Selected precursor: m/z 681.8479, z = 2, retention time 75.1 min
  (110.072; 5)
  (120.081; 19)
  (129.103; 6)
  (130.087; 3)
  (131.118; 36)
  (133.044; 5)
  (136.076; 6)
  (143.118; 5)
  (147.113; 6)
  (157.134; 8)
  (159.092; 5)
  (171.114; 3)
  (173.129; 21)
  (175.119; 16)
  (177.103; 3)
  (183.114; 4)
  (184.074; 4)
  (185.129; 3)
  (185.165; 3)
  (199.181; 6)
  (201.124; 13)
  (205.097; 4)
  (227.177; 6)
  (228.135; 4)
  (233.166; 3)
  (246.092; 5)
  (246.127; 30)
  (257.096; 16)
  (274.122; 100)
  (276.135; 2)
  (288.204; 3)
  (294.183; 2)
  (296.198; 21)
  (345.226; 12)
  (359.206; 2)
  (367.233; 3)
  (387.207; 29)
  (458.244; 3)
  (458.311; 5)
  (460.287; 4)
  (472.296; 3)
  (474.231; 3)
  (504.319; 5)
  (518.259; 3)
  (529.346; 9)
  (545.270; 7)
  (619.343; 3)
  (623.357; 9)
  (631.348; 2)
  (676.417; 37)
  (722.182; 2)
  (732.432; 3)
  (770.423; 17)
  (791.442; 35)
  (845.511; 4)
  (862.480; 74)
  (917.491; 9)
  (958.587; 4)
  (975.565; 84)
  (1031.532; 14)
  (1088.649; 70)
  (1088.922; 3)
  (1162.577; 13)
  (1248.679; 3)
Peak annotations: 175.119: y1, 288.204: y2, 460.287: y4, 623.357: y5, 770.423: y6, 917.491: y7, 1031.532: y8, 1162.577: y9, 201.124: b2, 183.114: b2-H2O, 173.129: a2, 120.081: Imm-F, 136.076: Imm-Y
Ranked matches:
1) SIMNFFYTALR (0.99)
Modifications: none
Molecular formula: C64H95N15O16S
Monoisotopic mass: 1361.6802 Da
Explained intensity: 17%
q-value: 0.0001
Order taken from the database: S1-I2, T8-A9
Probably mixed in: LC(cam)ILADFAIGIR, charge 2, m/z 681.38; its peaks: 274.122: b2, 345.226: y3, 387.207: b3, 458.311: y4, 529.346: y5, 676.417: y6, 791.442: y7, 862.480: y8, 975.565: y9, 1088.649: y10, 1248.679: y11

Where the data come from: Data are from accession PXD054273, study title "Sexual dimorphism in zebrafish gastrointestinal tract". Biological source: Danio rerio. Sample conditions: material: gastrointestinal tract. Proteolysis: trypsin. Acquisition: HCD on Q Exactive HF.